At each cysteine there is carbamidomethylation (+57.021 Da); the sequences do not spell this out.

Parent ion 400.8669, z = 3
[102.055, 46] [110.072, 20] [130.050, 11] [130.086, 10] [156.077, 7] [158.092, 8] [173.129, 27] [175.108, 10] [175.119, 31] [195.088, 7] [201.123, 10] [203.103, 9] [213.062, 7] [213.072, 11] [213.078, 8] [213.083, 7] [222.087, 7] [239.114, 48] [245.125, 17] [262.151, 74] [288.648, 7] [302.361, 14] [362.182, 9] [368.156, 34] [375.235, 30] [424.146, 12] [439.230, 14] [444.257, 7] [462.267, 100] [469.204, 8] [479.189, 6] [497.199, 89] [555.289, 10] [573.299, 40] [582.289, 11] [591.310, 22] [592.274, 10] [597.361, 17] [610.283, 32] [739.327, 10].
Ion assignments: y1 175.12; y2 262.15; y3 375.24; y4 462.27; y5 591.31; b2 239.11; b3 368.16; b4 497.20; b5 610.28; b6 739.33; y1-17 158.09; y2-17 245.13; y4-18 444.26; y5-18 573.30; b4-18 479.19; b5-18 592.27; a4 469.20; a5 582.29; int. SL-28 173.13; int. SL 201.12; imm. E 102.06; imm. H 110.07
Possible sequences: {"THEELESLSR": 0.99}
Share of listed intensity explained: 79%
Bond coverage: 8 of 9
Measured neutral mass: 1199.579 Da
Termini: one end was not made by the enzyme
Order taken from the database: T1-H2

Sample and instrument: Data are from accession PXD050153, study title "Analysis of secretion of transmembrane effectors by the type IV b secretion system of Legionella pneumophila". Organism(s): Legionella pneumophila. The study asks how transmembrane-domain effectors of Legionella pneumophila are secreted by the type IVb (Dot/Icm) secretion system. Bacterial crude membranes were separated on a sucrose density gradient into 12 fractions, and fractions were analysed by in-gel digestion and LC-MS/MS to profile effector localisation. Some inner membrane samples were urea-extracted before analysis. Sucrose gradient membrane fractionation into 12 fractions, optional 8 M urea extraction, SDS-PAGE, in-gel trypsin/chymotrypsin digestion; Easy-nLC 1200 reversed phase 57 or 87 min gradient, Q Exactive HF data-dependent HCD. Digestion of the proteins employed trypsin. MS2 fragmentation method: HCD.